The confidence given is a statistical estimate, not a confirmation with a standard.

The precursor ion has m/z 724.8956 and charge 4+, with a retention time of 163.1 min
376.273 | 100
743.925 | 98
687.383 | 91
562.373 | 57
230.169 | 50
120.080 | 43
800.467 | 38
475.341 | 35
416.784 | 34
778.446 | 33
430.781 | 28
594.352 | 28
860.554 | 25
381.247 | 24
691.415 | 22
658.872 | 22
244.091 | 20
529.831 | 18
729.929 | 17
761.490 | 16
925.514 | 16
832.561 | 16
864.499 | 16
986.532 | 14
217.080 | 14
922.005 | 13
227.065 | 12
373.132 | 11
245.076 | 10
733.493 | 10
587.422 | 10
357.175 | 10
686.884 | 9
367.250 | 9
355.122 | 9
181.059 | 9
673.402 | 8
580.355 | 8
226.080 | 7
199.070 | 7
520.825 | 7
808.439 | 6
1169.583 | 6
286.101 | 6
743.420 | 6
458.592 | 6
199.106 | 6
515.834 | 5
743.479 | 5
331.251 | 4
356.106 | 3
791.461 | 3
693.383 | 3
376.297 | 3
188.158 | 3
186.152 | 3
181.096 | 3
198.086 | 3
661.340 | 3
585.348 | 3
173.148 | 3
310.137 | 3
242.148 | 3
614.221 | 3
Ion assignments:
376.273 → y1
475.341 → y2
562.373 → y3
691.415 → y4
778.446 → y5
925.514 → y6
1169.583 → y8
587.422 → b1
761.490 → b3
381.247 → b3++
860.554 → b4
430.781 → b4++
529.831 → b6++
594.352 → b7++
658.872 → b8++
687.383 → b9++
743.925 → b10++
800.467 → b11++
864.499 → b12++
922.005 → b13++
986.532 → b14++
673.402 → y4-H2O
743.479 → b3-H2O
520.825 → b6-H2O++
585.348 → b7-H2O++
791.461 → b11-H2O++
733.493 → a3
832.561 → a4
181.096 → int. PT-H2O
199.070 → int. SE-H2O
199.106 → int. PT
217.080 → int. SE
227.065 → int. DE-H2O
242.148 → int. IQ
244.091 → int. QD
245.076 → int. DE
355.122 → int. QDE-H2O
357.175 → int. IQD
373.132 → int. QDE
120.080 → imm(F)
230.169 → tag ion
Candidates, best first:
1) [TMT6plex]-K[TMT6plex]SSVPTEEGLIQDEFSESVK[TMT6plex] (very high, 99%)
Modified residues: a TMT 6/10/11-plex tag on the N-terminus, a TMT 6/10/11-plex tag on K1 and a TMT 6/10/11-plex tag on K20
Chemical formula: C119[13C]12H213N26[15N]3O43
Calculated monoisotopic mass: 2895.5686 Da
Share of listed intensity explained: 86%
Protein match: Leucyl-cystinyl aminopeptidase (Lnpep, P97629)
Residues: 334-353
Taxon: Rattus norvegicus
Residues whose order the peaks leave open: P5-T6

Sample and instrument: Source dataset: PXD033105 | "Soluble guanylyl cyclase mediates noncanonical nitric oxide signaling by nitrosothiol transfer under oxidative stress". The study's record names Mus musculus and Rattus norvegicus. Proteins were subjected to digestion with trypsin. The instrument used was Q Exactive HF.